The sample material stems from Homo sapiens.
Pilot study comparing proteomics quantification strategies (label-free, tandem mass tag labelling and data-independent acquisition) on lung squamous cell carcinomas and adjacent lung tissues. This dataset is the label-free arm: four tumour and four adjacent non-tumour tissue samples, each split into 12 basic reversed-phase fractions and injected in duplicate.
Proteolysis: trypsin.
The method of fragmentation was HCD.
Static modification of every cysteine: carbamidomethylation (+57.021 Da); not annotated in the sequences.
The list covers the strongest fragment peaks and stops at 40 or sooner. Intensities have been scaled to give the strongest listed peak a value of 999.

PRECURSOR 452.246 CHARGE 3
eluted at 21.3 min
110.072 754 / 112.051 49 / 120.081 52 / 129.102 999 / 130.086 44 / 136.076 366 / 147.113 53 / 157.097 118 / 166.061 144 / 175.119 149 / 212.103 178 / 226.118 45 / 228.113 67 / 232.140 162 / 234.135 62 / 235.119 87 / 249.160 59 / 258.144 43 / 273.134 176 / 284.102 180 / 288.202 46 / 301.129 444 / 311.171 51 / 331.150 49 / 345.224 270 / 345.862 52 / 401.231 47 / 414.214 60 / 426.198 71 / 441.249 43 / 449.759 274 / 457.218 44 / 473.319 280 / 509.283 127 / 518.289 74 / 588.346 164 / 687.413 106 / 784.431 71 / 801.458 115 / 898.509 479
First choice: [+43.0058]-IYHPNVDKLGR (very high, 99%)
Modifications: carbamylation on the N-terminus
Matched intensity: 86%
Bonds covered: 10 of 10
From protein: Ubiquitin-conjugating enzyme E2 N (UBE2N, P61088)
Protein positions: 75-85
Organism: Homo sapiens
Observed mass: 1353.716 Da
Order not fixed by the main ion series: none
Fragment matches: 129.102 -> a1 | 110.072 -> immonium H | 898.509 -> y8 | 301.129 -> internal YH | 136.076 -> immonium Y | 473.319 -> y4 | 449.759 -> y8++ | 345.224 -> y3 | 212.103 -> internal PN | 273.134 -> internal YH-CO | 588.346 -> y5 | 232.140 -> y2 | 175.119 -> y1 | 509.283 -> y9-H2O++ | 157.097 -> b1 | 801.458 -> y7 | 687.413 -> y6 | 235.119 -> internal HP | 518.289 -> y9++ | 426.198 -> internal PNVD | 784.431 -> y7-NH3 | 345.862 -> y9+++ | 311.171 -> internal PNV | 401.231 -> y7++ | 457.218 -> b3 | 441.249 -> y8-NH3++